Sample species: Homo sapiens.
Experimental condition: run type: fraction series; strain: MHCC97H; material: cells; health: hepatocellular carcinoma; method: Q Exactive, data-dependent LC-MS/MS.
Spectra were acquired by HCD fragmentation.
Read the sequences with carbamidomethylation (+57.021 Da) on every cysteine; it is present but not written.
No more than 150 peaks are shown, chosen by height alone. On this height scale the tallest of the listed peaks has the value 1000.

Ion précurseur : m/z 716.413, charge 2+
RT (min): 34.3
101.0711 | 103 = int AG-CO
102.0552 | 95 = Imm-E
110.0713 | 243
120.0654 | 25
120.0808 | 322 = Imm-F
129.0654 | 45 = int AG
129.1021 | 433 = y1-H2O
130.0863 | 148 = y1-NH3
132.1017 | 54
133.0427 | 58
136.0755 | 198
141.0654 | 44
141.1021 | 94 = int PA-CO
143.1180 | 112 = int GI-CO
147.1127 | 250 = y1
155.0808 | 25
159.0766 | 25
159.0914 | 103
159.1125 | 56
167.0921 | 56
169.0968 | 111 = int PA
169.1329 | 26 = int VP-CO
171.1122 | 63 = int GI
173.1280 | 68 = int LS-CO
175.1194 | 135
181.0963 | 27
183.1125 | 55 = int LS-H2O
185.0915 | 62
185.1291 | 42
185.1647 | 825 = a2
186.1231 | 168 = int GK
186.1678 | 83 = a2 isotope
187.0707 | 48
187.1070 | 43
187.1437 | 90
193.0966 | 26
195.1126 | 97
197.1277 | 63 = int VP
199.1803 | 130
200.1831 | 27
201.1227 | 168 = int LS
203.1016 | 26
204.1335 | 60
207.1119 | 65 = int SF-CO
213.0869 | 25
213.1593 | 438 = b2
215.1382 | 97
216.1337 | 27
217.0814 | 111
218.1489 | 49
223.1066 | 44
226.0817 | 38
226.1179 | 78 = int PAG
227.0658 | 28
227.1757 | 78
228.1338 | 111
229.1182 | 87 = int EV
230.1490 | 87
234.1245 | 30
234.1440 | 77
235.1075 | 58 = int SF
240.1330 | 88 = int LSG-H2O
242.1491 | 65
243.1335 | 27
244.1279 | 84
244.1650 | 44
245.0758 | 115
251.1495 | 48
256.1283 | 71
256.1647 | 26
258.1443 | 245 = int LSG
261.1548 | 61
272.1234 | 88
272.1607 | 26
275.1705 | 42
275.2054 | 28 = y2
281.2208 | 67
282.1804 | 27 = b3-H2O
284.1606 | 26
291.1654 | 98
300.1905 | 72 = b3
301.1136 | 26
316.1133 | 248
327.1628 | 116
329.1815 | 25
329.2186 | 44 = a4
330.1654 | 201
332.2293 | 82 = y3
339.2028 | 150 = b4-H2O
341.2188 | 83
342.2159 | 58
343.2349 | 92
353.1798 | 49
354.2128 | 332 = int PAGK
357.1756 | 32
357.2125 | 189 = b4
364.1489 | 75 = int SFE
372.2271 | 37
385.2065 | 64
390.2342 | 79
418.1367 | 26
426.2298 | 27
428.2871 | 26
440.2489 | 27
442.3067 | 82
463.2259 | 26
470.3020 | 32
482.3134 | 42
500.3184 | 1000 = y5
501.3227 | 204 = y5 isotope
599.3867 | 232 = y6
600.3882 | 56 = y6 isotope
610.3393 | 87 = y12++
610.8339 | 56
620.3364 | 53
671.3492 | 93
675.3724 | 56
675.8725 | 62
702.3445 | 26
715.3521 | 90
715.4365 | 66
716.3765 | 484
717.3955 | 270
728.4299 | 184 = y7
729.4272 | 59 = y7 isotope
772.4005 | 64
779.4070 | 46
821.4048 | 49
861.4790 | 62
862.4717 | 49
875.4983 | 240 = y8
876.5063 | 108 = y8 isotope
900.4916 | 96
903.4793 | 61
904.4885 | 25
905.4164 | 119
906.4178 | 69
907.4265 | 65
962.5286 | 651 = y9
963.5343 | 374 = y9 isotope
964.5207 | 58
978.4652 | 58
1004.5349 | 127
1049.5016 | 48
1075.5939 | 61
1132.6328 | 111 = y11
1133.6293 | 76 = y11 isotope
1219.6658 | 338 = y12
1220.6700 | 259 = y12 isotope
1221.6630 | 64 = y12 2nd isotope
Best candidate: VLSGISFEVPAGKK
How sure: secure
Runners-up: none
Mods: none; Elemental formula: C66H110N16O19; Matched intensity: 57%; Organism: Homo sapiens; Neutral mass: 1430.811 Da